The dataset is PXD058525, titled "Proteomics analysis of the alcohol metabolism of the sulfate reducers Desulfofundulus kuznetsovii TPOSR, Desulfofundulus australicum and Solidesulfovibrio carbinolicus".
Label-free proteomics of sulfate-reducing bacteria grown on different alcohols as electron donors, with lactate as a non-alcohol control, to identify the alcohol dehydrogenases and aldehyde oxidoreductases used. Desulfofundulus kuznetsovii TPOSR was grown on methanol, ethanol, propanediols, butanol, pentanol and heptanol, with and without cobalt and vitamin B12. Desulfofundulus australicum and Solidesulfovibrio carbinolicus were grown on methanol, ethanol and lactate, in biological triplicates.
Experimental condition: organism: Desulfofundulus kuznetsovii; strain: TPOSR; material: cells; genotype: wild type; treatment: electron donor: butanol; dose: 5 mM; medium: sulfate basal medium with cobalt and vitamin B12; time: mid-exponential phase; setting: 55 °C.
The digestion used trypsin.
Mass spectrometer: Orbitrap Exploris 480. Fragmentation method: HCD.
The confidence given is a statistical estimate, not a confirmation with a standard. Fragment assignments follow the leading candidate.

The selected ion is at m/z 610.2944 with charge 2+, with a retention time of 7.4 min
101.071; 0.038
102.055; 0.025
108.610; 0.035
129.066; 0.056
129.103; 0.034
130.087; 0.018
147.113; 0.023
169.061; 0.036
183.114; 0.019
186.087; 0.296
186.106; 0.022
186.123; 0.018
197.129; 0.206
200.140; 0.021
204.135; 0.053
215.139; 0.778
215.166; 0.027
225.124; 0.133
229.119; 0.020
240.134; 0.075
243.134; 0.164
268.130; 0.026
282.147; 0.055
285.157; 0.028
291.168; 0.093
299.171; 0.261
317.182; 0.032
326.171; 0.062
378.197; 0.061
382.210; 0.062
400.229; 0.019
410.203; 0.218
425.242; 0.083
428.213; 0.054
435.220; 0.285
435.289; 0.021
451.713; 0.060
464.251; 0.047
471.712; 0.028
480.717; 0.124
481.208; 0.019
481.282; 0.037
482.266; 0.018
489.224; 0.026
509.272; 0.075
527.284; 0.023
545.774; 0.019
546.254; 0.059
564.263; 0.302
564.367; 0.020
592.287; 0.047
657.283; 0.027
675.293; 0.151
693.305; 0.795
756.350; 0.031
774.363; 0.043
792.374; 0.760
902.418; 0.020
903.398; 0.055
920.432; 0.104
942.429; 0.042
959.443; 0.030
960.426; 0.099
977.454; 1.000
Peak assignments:
101.07 Q immonium
102.06 a1
129.10 y1-H2O
130.09 y1-NH3
147.11 y1
186.09 internal GQ
186.12 y2-H2O
204.14 y2
215.14 a2
225.12 b2-H2O
229.12 internal VE
243.13 b2
282.15 b3-H2O
285.16 internal GQV
291.17 y3
299.17 internal IGQ
378.20 y4
410.20 b4-H2O
428.21 b4
435.22 y5
451.71 y9-H2O^2+
480.72 y10-NH3^2+
509.27 b5-H2O
527.28 b5
545.77 y11^2+
546.25 y6-H2O
564.26 y6
675.29 y7-H2O
693.31 y7
774.36 y8-H2O
792.37 y8
902.42 y9-H2O
903.40 y9-NH3
920.43 y9
959.44 y10-H2O
960.43 y10-NH3
977.45 y10
Peptide call: EIGQVEEGSSGK 99%
PTMs: none; Molecular formula: C49H82N14O22; Calculated mass: 1218.5728 Da; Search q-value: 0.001; Neutral mass: 1218.574 Da; Residues the ladder does not order: none